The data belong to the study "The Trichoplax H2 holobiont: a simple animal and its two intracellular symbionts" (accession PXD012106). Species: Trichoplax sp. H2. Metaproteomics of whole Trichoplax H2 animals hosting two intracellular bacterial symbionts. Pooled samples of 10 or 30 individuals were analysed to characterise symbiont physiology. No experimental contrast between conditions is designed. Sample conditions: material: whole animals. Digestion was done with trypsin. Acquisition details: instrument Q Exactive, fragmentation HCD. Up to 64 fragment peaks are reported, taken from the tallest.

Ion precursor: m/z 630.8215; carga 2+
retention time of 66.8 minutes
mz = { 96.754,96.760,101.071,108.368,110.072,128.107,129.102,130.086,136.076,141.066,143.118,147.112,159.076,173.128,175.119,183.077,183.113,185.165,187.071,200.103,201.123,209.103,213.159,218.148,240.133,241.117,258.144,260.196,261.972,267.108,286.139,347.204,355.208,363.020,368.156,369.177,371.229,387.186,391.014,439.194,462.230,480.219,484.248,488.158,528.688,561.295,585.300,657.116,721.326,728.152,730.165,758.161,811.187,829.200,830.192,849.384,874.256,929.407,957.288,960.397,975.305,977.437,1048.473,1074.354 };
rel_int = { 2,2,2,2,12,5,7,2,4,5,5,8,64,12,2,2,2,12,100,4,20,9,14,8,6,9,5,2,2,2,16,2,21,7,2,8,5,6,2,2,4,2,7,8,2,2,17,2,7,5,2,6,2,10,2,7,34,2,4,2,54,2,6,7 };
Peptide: VLAQQC[Carbamidomethyl]VDTAR
Estimated confidence: 90%
Chemical formula: C51H89N17O18S; Monoisotopic mass: 1259.6292 Da; Explained intensity: 10%; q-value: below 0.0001; Observed mass: 1259.628 Da; Order not fixed by the main ion series: V1-L2, T9-A10
Matched peaks:
213.159 → b2
185.165 → a2
721.326 → y6
849.384 → y7
1048.473 → y9
462.230 → y4
347.204 → y3
175.119 → y1
480.219 → y8-H2O++
561.295 → y5
101.071 → imm. Q
977.437 → y8